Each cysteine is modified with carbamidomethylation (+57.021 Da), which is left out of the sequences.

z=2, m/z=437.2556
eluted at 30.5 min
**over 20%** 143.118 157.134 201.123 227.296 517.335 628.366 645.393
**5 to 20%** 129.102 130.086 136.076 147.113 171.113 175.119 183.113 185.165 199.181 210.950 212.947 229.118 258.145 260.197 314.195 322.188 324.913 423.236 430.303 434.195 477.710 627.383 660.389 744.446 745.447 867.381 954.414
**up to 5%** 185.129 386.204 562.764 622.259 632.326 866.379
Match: DLQSGIIK
Confidence in the match: almost certain, 99%
Monoisotopic mass: 872.4967 Da
Precursor error: -0.1 ppm
Share of listed intensity explained: 59%
Bonds covered: 5 of 7
Precursor neutral mass: 872.497 Da
Peptide ends: one end was not made by the enzyme
Residues whose order the peaks leave open: D1-L2, G5-I6
Annotated peaks:
129.10 y1-H2O+
130.09 y1-NH3+
143.12 internal GI-CO
147.11 y1+
171.11 internal GI
201.12 a2+
229.12 b2+
258.15 internal SGI
260.20 y2+
314.20 y6-H2O++
386.20 internal LQSG
430.30 y4+
517.34 y5+
627.38 y6-H2O+
628.37 y6-NH3+
645.39 y6+

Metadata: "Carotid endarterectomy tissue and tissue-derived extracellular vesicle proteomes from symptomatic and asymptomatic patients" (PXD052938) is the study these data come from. The material is from Homo sapiens. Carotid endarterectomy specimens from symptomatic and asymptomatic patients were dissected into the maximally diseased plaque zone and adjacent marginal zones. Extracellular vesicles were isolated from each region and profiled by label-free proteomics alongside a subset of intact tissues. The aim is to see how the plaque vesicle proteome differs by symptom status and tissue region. The proteins underwent trypsin digestion. The peptide ions were fragmented by HCD; the mass spectrometer was Orbitrap Exploris 480.